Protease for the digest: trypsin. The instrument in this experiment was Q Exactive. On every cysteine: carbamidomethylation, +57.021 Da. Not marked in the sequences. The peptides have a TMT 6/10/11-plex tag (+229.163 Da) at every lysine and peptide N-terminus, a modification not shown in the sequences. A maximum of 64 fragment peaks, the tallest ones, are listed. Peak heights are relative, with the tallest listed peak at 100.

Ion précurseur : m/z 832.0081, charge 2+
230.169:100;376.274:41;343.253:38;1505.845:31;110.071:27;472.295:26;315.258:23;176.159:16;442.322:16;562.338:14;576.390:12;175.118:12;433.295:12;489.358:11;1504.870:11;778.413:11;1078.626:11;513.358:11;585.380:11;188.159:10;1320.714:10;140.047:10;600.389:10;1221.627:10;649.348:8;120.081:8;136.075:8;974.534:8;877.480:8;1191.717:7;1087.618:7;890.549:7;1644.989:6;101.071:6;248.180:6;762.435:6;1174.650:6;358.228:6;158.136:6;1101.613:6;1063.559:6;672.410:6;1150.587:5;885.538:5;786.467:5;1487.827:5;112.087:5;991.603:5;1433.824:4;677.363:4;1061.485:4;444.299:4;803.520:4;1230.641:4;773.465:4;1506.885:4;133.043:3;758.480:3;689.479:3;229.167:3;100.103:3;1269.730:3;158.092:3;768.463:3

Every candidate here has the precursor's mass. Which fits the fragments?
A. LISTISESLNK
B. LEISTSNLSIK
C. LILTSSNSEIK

Selected: B, LEISTSNLSIK. Matched b and y ions by option: 2 for A, 17 for B and 4 for C.

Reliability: 99%
Interpreted peaks: cleaved tag 230.169, a1+ 315.258, b1+ 343.253, y1+ 376.274, a2+ 444.299, b2+ 472.295, y2+ 489.358, y3+ 576.390, b3+ 585.380, b4+ 672.410, y4+ 689.479, b5+ 773.465, y5+ 803.520, y6+ 890.549, b7+ 974.534, y7+ 991.603, y8+ 1078.626, b8+ 1087.618, b9+ 1174.650, y9+ 1191.717, b10-H2O+ 1269.730